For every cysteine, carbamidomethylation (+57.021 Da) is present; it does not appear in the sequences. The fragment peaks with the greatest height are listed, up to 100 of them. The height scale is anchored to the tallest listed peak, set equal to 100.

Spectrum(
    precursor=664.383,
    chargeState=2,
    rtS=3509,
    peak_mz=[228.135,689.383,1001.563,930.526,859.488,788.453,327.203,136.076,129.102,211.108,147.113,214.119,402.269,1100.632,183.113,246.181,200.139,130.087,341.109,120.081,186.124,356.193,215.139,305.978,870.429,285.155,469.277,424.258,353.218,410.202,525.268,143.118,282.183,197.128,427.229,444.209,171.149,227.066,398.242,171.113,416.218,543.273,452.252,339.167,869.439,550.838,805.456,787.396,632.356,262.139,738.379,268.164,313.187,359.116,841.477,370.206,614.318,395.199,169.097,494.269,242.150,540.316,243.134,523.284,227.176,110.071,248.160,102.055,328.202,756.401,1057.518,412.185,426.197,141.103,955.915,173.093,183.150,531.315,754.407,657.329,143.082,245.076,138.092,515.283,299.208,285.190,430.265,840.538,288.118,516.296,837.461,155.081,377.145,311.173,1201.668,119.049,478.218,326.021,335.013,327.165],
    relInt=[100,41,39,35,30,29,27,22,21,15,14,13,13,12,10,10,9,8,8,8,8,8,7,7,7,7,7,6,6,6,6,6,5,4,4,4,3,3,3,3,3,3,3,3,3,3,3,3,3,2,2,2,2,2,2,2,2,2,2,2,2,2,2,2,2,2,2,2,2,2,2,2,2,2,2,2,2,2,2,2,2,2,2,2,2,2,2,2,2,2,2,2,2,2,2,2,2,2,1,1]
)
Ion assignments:
228.135: b2+
689.383: y7+
1001.563: y11+
930.526: y10+
859.488: y9+
788.453: y8+
327.203: b3+
129.102: y1-H2O+
211.108: b2-NH3+
147.113: y1+
214.119: NV internal
402.269: y4+
1100.632: y12+
246.181: y2+
200.139: a2+
130.087: y1-NH3+
186.124: NV-CO internal
356.193: NVAA internal
285.155: NVA internal
469.277: b5+
143.118: VA-CO internal
398.242: b4+
171.113: VA internal
452.252: b5-NH3+
632.356: y6+
313.187: VAAA internal
841.477: y9-H2O+
242.150: VAA internal
540.316: b6+
523.284: b6-NH3+
102.055: immonium E
531.315: y5+
143.082: AA internal
299.208: a3+
288.118: GTE internal
Call: LNVAAAVGTEGVVK
Conf.: 0.99
Modifications: none | Molecular formula: C58H102N16O19 | Calculated mass: 1326.7507 Da | Bonds covered: 11 of 13 | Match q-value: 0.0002 | Source protein: 33 kDa chaperonin (hslO, Q17ZW5) | Species: Clostridioides difficile | Order not fixed by the main ion series: L1-N2, G11-V12

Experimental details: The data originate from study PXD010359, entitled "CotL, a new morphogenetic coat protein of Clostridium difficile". The sample was sourced from Clostridioides difficile 630. The sample: strain: 630; material: spores; extract: total spore proteins, urea 8 M. Digestion was done with trypsin. Instrument: Q Exactive HF, HCD.